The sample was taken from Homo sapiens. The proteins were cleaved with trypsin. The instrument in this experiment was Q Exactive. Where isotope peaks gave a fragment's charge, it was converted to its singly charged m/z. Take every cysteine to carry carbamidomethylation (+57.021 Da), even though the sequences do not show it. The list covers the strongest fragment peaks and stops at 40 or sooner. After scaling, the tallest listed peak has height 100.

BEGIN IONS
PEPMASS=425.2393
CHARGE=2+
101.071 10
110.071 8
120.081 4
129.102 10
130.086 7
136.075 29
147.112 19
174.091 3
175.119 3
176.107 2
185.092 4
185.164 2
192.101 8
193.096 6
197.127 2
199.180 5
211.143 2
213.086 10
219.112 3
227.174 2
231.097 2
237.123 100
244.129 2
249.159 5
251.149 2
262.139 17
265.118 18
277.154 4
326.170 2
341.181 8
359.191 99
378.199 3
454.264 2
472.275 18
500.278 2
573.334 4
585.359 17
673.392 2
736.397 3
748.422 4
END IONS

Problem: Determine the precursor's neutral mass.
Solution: A neutral mass of 848.464 Da follows from (m/z − 1.00728) × 2.

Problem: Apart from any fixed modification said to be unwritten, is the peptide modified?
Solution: No, none to report.

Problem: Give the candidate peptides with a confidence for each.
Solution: TYLLPDK, 99%

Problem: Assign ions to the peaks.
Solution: 129.102 y1-H2O, 130.086 y1-NH3, 136.075 imm. Y, 147.112 y1, 185.092 internal PD-CO, 199.180 internal LL-CO, 211.143 internal LP, 213.086 internal PD, 227.174 internal LL, 237.123 a2, 244.129 y2-H2O, 249.159 internal YL-CO, 262.139 y2, 265.118 b2, 277.154 internal YL, 326.170 internal LPD, 341.181 y3-H2O, 359.191 y3, 378.199 b3, 454.264 y4-H2O, 472.275 y4, 585.359 y5, 748.422 y6

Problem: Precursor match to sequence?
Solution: That is an error of -0.4 ppm, since the calculated m/z is 425.2395.

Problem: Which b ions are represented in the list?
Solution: b2 and b3.